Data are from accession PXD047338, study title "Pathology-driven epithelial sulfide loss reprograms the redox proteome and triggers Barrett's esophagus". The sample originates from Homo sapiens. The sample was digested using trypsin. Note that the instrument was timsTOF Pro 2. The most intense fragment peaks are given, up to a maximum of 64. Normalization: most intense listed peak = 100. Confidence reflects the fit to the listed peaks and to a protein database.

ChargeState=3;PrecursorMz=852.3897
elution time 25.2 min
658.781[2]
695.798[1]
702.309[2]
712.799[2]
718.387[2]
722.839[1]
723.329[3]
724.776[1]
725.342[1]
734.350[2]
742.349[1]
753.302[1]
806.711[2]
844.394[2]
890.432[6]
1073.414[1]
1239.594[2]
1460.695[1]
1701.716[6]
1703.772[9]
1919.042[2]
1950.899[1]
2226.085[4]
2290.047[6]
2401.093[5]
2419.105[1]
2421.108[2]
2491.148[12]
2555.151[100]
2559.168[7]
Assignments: y6 at 718.387, y8 +GD at 890.432, y11 +SYV at 1239.594, y21 at 2290.047, y22+++ +Q at 806.711, b7 at 725.342, b12++ at 658.781, b13++ +S at 702.309, y22-NH3 at 2401.093, prec at 2555.151
Peptide: HQGVM(+15.99)VGM(+31.99)GQKDSYVGDEAQSKR (0.35); or something unlisted (0.65)
Measured neutral mass: 2554.147 Da